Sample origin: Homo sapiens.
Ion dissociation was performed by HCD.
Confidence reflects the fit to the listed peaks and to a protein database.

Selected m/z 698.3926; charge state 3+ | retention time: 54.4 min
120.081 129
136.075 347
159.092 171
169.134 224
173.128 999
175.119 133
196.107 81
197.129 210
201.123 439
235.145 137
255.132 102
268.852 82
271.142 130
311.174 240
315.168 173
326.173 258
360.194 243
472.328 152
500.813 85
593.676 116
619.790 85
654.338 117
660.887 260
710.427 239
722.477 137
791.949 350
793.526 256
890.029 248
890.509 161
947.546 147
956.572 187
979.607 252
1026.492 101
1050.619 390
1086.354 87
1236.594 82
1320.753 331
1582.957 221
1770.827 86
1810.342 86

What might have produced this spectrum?
TVNPVYVGNVAWAHILALR
ID confidence: 0.99
Close rivals: none

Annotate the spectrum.
136.075 → Y immonium
159.092 → W immonium
169.134 → int(PV-CO)
173.128 → a2
175.119 → y1
197.129 → int(PV)
201.123 → b2
271.142 → int(VGN)
311.174 → int(VNP)
315.168 → b3
360.194 → int(PVY)
472.328 → y4
593.676 → y16+++
660.887 → y12++
710.427 → y13++
722.477 → y6
791.949 → y14++
1050.619 → y9
1320.753 → y12